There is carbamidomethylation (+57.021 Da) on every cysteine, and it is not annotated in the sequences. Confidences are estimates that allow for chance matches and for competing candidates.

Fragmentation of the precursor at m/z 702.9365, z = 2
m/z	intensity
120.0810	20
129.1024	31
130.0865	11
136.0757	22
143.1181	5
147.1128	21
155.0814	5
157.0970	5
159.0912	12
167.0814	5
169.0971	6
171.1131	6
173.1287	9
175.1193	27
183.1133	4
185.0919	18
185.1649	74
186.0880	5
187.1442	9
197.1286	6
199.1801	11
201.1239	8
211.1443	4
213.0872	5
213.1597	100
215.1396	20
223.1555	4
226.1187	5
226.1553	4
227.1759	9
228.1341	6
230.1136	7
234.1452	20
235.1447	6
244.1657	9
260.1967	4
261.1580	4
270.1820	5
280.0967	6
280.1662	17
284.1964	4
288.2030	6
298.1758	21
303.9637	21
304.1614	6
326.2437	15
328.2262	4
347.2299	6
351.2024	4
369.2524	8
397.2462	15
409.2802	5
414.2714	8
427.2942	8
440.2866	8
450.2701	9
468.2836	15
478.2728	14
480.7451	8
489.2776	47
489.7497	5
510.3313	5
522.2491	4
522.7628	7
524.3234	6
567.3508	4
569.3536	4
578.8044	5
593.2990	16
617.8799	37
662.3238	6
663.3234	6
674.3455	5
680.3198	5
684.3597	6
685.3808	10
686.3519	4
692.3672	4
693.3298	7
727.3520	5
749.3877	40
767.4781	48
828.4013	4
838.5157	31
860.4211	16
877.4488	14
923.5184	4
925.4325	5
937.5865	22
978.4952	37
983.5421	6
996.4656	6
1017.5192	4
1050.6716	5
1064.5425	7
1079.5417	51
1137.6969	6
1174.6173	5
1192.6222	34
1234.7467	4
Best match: VAPSLVAPALNKPK
Est. probability: 99%
Other candidates: -
Modifications: none
Chemical formula: C65H113N17O17
Neutral mass: 1403.858 Da
Termini: one end was not made by the enzyme
Residues whose order the peaks leave open: V1-A2, P8-K12
Labelled peaks:
129.1024  y(1)-18
130.0865  y(1)-17
143.1181  a(2)
147.1128  y(1)
171.1131  b(2)
226.1553  y(2)-18
244.1657  y(2)
440.2866  a(5)
450.2701  b(5)-18
468.2836  b(5)
567.3508  b(6)
569.3536  y(11)^2
617.8799  y(12)^2
767.4781  y(7)
838.5157  y(8)
937.5865  y(9)
1050.6716  y(10)
1137.6969  y(11)
1234.7467  y(12)

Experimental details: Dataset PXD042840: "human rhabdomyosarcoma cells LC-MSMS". This one is from Homo sapiens. Sample details: run type: blank. Cleaved with trypsin. The spectra come from Q Exactive HF, and fragmentation was by HCD.